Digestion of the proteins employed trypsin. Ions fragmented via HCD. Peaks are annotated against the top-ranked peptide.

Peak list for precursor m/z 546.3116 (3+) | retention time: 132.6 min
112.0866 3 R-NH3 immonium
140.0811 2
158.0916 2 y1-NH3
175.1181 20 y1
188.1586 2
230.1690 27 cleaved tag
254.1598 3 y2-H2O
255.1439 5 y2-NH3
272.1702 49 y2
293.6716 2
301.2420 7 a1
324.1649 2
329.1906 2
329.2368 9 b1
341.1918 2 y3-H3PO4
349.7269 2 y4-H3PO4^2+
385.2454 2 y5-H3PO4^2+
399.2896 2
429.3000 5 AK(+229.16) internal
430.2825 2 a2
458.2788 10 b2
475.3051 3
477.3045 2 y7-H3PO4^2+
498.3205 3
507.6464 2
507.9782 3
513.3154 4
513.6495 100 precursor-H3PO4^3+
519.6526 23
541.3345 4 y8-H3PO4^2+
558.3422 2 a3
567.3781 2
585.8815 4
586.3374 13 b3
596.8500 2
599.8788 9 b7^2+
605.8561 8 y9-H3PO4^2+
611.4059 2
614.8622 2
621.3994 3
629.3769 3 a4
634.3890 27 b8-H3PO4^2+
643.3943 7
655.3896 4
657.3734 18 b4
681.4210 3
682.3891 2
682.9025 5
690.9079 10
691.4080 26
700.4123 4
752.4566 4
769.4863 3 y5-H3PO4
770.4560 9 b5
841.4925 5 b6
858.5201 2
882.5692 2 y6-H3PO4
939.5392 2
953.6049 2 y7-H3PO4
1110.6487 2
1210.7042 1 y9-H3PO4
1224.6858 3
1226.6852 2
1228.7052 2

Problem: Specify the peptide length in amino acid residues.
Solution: The peptide is 10 residues long.

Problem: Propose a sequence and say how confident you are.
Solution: (+229.16)-VEQALAK(+229.16)S(+79.97)PR - 99%

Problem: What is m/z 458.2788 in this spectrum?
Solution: m/z 458.2788 is assigned as b2, that is, the first 2 residues (VE), charge 1+.